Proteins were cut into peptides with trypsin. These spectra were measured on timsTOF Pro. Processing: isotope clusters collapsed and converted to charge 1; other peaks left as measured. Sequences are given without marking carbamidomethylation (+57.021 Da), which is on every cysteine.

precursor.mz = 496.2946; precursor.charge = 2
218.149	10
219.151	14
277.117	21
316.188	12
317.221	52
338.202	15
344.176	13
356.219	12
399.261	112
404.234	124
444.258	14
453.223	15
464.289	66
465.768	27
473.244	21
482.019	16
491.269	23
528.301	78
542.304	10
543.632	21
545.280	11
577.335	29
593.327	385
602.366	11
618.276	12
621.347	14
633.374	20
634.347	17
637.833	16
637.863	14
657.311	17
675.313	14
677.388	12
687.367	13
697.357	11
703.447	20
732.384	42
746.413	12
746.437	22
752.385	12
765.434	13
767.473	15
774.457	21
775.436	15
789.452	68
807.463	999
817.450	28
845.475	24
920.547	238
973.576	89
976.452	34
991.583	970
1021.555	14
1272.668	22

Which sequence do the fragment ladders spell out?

In neutral form, the 2+ precursor at m/z 496.2946 has a mass of 990.575 Da.

y ions: C-terminus first, starting mass water plus a proton (19.018):
y2 218.149: +199.131 = a gap consistent with A + K
y3 317.221: +99.072 = V
y4 464.289: +147.068 = F
y5 593.327: +129.038 = E
y 807.463: +214.136 = a gap consistent with L/I + T
y 920.547: +113.084 = L/I
Subtract the last y ion from the whole peptide (MH+): 71.03 = A

b ladder from the N-terminus, baseline proton = 1.007:
b 399.261: +398.254 = an unread stretch
b 528.301: +129.040 = E
b 845.475: +317.174 = an unread stretch
Subtract the last b ion from the whole peptide (MH+, less water): 128.10 = K

Given the precursor mass, the b ion at 845.475 and the y ion at 218.149 break bonds that are 71.03 apart: A

Together the steps give AL<gap 214.136>EFVAK, with each open stretch written as its mass. I and L are not distinguished.

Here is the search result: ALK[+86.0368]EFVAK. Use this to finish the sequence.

- K[+86.0368]: calculated 214.132, observed 214.136
The whole peptide comes to 990.575 Da, against 990.575 measured.

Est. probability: 90%
Explained peaks: 218.149 is y2 | 277.117 is internal-EF | 317.221 is y3 | 399.261 is b3 | 404.234 is y6(2+) | 464.289 is y4 | 528.301 is b4 | 593.327 is y5 | 789.452 is y6-H2O | 807.463 is y6 | 845.475 is b7 | 920.547 is y7 | 991.583 is precursor